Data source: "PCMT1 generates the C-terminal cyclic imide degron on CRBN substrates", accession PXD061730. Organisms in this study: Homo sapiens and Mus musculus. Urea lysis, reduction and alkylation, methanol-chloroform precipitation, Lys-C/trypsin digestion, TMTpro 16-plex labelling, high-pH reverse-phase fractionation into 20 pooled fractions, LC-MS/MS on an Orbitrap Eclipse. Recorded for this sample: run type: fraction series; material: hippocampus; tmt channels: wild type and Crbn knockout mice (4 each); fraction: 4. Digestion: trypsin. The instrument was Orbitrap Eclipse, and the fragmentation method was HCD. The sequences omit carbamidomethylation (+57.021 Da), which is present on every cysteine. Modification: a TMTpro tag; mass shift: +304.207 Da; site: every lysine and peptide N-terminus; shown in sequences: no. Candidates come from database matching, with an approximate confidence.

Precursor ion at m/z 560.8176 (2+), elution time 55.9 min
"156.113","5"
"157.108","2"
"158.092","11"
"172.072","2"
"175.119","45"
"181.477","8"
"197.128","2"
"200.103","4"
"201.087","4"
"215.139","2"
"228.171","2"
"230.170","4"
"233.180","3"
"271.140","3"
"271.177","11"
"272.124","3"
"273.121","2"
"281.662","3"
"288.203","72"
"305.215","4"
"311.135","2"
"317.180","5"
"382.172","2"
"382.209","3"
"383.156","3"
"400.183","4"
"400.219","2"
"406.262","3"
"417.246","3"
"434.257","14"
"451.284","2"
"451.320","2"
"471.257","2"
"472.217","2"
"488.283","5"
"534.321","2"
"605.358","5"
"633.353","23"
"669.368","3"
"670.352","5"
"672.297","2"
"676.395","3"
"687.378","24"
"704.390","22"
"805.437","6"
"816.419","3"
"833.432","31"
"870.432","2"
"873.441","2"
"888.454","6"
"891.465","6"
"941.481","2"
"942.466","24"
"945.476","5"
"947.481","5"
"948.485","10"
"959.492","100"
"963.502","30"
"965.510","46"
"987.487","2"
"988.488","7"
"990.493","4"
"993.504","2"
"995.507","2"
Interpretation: EQAAELR 0.95
Modifications: only the fixed ones | Theoretical neutral mass: 1119.6209 Da | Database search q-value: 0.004 | Order not shown by the fragments: Q2-A3
Interpreted peaks: 288.203 [y2] | 175.119 [y1] | 833.432 [b5] | 687.378 [y6] | 633.353 [b3] | 704.390 [b4] | 434.257 [b1] | 271.177 [y2-NH3] | 158.092 [y1-NH3] | 805.437 [a5] | 670.352 [y6-NH3] | 488.283 [y4] | 605.358 [a3] | 201.087 [AE internal] | 305.215 [tag ion] | 200.103 [QA internal] | 400.183 [QAAE internal] | 676.395 [a4] | 669.368 [y6-H2O] | 406.262 [a1] | 417.246 [y3] | 271.140 [QAA internal] | 272.124 [AAE internal] | 400.219 [y3-NH3] | 534.321 [a2] | 157.108 [y1-H2O] | 471.257 [y4-NH3]